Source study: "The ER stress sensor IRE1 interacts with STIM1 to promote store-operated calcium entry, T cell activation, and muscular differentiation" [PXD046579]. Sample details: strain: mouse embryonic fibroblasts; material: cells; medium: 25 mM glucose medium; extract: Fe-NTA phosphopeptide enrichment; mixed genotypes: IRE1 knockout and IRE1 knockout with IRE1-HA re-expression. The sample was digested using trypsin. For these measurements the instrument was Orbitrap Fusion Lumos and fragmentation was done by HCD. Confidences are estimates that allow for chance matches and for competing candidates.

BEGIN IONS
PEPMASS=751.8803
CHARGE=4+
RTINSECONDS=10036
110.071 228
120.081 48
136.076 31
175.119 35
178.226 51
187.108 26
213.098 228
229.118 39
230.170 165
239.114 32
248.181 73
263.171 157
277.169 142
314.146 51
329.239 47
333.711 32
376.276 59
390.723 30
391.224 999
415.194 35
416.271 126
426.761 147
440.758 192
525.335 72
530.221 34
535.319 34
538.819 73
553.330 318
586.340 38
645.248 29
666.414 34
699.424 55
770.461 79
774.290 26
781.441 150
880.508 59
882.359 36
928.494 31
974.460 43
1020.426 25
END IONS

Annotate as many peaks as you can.
391.224	b5^2
553.330	b3
110.071	immonium H
213.098	y2
440.758	b6^2
230.170	cleaved tag
781.441	b5
277.169	b3^2
416.271	b2
538.819	b8-18^2
525.335	a3
880.508	b6
314.146	y3
120.081	immonium F
329.239	b1
229.118	int ID
415.194	y4
666.414	b4
535.319	b3-18
530.221	y5
333.711	b4^2
239.114	int TH
645.248	y6
774.290	y7
1020.426	y9

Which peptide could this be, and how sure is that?
[TMT6plex]-VSHIDVITAEM[Oxidation]AK[TMT6plex]DFVEDDTTHG (very strong)

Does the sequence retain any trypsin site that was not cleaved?
1, after K13.

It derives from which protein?
Structural maintenance of chromosomes protein 3 (Smc3, Q9CW03), residues 1195 to 1217.